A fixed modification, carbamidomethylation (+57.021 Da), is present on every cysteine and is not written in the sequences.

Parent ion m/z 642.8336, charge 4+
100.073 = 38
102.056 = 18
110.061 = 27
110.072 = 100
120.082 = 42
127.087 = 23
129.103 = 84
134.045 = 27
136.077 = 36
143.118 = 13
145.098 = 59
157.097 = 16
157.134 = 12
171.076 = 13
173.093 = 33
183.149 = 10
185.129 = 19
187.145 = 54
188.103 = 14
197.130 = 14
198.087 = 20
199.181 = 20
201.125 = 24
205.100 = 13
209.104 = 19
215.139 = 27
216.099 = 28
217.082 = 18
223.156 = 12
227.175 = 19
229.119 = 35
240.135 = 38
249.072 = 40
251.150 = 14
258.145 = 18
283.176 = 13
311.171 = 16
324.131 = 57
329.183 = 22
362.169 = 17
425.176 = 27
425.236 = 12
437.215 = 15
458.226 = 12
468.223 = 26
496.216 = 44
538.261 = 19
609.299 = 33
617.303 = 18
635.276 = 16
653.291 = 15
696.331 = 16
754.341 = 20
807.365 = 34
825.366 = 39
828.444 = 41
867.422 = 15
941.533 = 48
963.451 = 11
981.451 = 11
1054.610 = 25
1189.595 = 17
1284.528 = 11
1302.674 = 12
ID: ATDAHISEINTILAEKEKEILDD
Probability: 0.90
PTMs: none
Chemical formula: C110H182N28O42
Precursor mass error: +3.4 ppm
Matched intensity: 39%
Bonds covered: 9 of 22
Matched peaks:
immonium E 102.056
immonium H 110.072
y1 134.045
a2 145.098
b2 173.093
y2 249.072
internal INT-18 311.171
internal DAH 324.131
internal INT 329.183
internal TDAH 425.176
internal DAHI 437.215
internal EINT 458.226
a5 468.223
b5 496.216
b6 609.299
b7 696.331
b8-18 807.365
b8 825.366
y10 1189.595
y11 1302.674

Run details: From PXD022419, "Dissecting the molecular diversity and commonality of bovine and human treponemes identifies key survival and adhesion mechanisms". Experimental condition: material: cell pellet. Cleaved with trypsin. Mass spectrometer: Q Exactive.